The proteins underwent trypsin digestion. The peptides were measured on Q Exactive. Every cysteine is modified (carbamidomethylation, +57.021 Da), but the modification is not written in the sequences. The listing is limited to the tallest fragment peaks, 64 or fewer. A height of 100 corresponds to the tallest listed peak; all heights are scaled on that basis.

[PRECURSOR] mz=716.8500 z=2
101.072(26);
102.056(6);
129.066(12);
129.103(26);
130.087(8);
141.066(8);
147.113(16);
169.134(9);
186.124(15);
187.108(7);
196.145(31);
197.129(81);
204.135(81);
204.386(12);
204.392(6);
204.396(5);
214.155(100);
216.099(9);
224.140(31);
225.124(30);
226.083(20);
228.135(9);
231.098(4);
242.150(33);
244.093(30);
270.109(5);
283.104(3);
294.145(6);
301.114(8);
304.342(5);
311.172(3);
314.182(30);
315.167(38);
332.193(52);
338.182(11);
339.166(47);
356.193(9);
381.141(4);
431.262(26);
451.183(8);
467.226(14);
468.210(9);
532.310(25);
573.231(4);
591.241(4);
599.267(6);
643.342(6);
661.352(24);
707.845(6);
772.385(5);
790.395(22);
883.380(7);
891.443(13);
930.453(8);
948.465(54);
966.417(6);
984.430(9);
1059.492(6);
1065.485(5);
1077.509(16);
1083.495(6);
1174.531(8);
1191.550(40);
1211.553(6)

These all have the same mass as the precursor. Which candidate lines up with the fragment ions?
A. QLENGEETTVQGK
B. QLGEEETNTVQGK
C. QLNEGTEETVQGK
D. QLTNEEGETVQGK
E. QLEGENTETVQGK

C. Matched b and y ions stand at 9 for A, 7 for B, 13 for C, 8 for D and 8 for E.

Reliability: confident, 99%
Annotation: 214.16 (a2) | 204.14 (y2) | 948.47 (y9) | 332.19 (y3) | 339.17 (b3-NH3) | 1191.55 (y11) | 315.17 (y3-NH3) | 242.15 (b2) | 224.14 (b2-H2O) | 244.09 (int(NE)) | 225.12 (b2-NH3) | 314.18 (y3-H2O) | 101.07 (a1) | 129.10 (y1-H2O) | 431.26 (y4) | 532.31 (y5) | 661.35 (y6) | 790.40 (y7) | 226.08 (int(NE-H2O)) | 1077.51 (y10) | 147.11 (y1) | 186.12 (y2-H2O) | 467.23 (b4-H2O) | 891.44 (y8) | 338.18 (b3-H2O) | 468.21 (b4-NH3) | 216.10 (int(NE-CO)) | 228.14 (int(LN)) | 356.19 (b3) | 984.43 (b9-H2O) | 930.45 (y9-H2O) | 301.11 (int(NEG)) | 130.09 (y1-NH3) | 1174.53 (y11-NH3) | 883.38 (b8-H2O) | 187.11 (y2-NH3) | 1059.49 (y10-H2O) | 643.34 (y6-H2O) | 1083.50 (b10-H2O) | 102.06 (E immonium) | 707.85 (precursor-H2O++) | 1211.55 (b11-H2O) | 772.39 (y7-H2O) | 231.10 (int(TE)) | 283.10 (int(NEG-H2O))